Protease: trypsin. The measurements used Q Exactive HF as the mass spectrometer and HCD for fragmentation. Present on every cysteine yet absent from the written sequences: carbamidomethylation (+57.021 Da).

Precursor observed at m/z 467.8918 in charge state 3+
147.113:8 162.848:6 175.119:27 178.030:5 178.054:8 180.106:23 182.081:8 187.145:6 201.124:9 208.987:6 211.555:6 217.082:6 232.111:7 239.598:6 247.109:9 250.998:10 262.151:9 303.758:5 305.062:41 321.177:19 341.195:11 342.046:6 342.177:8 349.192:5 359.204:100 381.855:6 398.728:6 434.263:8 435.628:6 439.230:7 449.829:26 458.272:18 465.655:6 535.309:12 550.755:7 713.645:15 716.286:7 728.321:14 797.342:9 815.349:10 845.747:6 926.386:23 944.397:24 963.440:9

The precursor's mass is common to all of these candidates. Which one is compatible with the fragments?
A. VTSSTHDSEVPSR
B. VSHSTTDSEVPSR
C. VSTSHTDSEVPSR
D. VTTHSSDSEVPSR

Candidate D.

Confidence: high
Explained peaks: y1 (175.119), y2 (262.151), y3 (359.204), y3 2+ (180.106), y4 (458.272), y9 (963.440), y10 2+ (550.755), b2 (201.124), b4 (439.230), b7 (728.321), b8 (815.349), b9 (944.397), y3-H2O (341.195), y3-NH3 (342.177), b8-H2O (797.342), b9-H2O (926.386), internal SE (217.082)